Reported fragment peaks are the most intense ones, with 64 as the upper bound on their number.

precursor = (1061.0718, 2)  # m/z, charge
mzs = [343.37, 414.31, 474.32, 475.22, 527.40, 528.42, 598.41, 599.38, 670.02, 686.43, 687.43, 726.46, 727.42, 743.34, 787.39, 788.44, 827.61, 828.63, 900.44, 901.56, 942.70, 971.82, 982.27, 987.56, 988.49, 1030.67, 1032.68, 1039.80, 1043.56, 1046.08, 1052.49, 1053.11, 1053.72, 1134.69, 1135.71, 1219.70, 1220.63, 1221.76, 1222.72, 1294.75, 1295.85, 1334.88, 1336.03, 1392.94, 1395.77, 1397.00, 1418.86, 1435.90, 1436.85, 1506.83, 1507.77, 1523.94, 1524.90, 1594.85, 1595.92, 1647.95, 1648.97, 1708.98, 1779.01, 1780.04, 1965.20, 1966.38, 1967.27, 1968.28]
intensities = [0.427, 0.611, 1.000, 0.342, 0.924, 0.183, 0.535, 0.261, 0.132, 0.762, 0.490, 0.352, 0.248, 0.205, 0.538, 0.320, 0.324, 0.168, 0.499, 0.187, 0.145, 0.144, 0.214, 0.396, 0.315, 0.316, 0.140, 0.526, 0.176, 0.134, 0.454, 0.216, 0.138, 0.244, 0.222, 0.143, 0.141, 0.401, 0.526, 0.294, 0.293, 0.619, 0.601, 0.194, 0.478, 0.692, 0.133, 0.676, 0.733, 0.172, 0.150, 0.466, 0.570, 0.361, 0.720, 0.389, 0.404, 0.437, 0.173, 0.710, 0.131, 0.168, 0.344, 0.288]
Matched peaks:
474.32 y3
686.43 y5
787.39 y6
900.44 y7
1134.69 y9
1294.75 y10
1395.77 y11
1523.94 y12
1594.85 y13
1779.01 y15
343.37 b1
414.31 b2
527.40 b3
598.41 b4
726.46 b5
827.61 b6
987.56 b7
1221.76 b9
1334.88 b10
1435.90 b11
1647.95 b13
1506.83 y12-NH3
1418.86 b11-NH3
1052.49 p-H2O++
475.22 y3 iso1
528.42 b3 iso1
599.38 b4 iso1
788.44 y6 iso1
828.63 b6 iso1
901.56 y7 iso1
988.49 b7 iso1
1135.71 y9 iso1
1295.85 y10 iso1
1336.03 b10 iso1
1436.85 b11 iso1
1507.77 y12-NH3 iso1
1648.97 b13 iso1
First choice: [TMT6plex]-LALAQTC[Carbamidomethyl]AYLTPDLWR
P(correct): 99%
Molecular formula: C94[13C]4H154N23[15N]O26S; Monoisotopic mass: 2120.1291 Da; Explained intensity: 65%; Cleavages seen: 11 of 15; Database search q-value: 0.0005; Species: Paratrimastix pyriformis; Measured neutral mass: 2120.129 Da; Termini: one end was not made by the enzyme; Order not shown by the fragments: A8-Y9, P12-D13, L14-R16

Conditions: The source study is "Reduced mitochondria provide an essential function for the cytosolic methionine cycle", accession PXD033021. The sample was taken from Paratrimastix pyriformis. The sample: material: cells; tmt channels: differential centrifugation subcellular fractions (LOPIT). Proteins were proteolysed with trypsin. The instrument was Orbitrap Fusion, and the fragmentation method was CID. Fragment masses are of low resolution, good to about 0.5 m/z.